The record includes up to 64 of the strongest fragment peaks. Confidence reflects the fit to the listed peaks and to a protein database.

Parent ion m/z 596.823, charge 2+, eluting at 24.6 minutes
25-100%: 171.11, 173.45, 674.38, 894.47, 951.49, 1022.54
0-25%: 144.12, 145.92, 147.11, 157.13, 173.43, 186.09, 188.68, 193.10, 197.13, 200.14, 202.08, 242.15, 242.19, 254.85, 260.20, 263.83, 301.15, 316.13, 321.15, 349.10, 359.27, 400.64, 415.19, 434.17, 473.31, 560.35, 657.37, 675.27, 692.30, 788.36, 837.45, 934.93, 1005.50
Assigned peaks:
ion	m/z
b2	171.11
y9	951.49
y6	674.38
y10	1022.54
y8	894.47
y5	560.35
y2	260.20
y1	147.11
b3	242.15
y4	473.31
y7	837.45
NSNV internal	415.19
AGG internal	186.09
NS internal	202.08
y3	359.27
y10-NH3	1005.50
SNV internal	301.15
y2-H2O	242.19
Putative peptide: GLAGGYNSNVLK, probability 99%
Organism: Clostridioides difficile
Observed mass: 1191.631 Da
Order not fixed by the main ion series: G1-L2

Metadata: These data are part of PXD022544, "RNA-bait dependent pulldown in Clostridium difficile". Biological source: Clostridioides difficile 630. Sample details: strain: 630; material: cell lysate; extract: RNA-bait pull-down eluate (streptavidin beads). Enzymatic digestion was performed using trypsin. The instrument was Orbitrap Fusion, and the fragmentation method was HCD.